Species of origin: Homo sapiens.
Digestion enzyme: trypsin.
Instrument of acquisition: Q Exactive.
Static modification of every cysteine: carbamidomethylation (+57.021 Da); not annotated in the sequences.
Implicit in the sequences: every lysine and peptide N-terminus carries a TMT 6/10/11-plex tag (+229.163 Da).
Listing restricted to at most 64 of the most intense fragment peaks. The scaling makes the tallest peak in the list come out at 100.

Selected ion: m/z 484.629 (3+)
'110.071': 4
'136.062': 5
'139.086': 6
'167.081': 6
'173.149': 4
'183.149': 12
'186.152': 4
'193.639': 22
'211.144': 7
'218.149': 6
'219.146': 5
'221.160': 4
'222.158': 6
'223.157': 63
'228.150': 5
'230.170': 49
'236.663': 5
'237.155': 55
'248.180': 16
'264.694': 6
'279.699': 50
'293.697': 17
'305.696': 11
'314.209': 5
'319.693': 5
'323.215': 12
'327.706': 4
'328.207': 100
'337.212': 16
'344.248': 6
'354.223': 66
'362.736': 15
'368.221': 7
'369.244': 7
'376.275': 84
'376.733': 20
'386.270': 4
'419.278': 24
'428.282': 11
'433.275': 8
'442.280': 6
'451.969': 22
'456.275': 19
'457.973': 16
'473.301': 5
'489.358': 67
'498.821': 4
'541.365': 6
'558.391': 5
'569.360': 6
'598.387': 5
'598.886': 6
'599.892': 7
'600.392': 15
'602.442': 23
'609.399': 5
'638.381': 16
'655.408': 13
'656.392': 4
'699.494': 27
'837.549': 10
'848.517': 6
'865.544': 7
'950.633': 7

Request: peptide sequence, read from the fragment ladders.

The neutral mass calculated from the precursor m/z 484.629 and charge 3+ is 1450.865 Da.

Start at 19.018 (water plus a proton) and follow the y series from the C-terminus:
y1 376.275: +357.257 = K(+229.16)
y2 489.358: +113.083 = L/I
y3 602.442: +113.084 = L/I
y4 699.494: +97.052 = P
Last y ion to whole peptide (MH+): 752.38 = residues left unassigned

Series: b; read from: N-terminus; start: a proton (1.007):
b1 386.270: +385.263 = R with the terminal +229.16
b2 473.301: +87.031 = S

From b 473.301, y 699.494 and the neutral mass: 280.08 = residues left unassigned

Together the steps give RS[280.08 Da]PLLK, with each open stretch written as its mass. I and L are not distinguished.

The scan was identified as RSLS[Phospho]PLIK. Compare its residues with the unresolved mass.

Gap 280.08 -> LS[Phospho] (280.082)
Calculated mass 1450.868 Da; observed 1450.865 Da.

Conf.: very strong, 99%
Peak identities:
internal-PL-CO	183.15
b1++	193.64
internal-PL	211.14
b2-H2O++	228.15
whole tag	230.17
b2++	237.16
b3++	293.70
b4-H3PO4++	328.21
y1	376.28
b5-H3PO4++	376.73
b1	386.27
b6-H3PO4++	433.28
prec-H3PO4+++	451.97
b2-NH3	456.28
b2	473.30
y2	489.36
a3	558.39
b3-NH3	569.36
y3	602.44
b4-H3PO4	655.41
y4	699.49
b6-H3PO4	865.54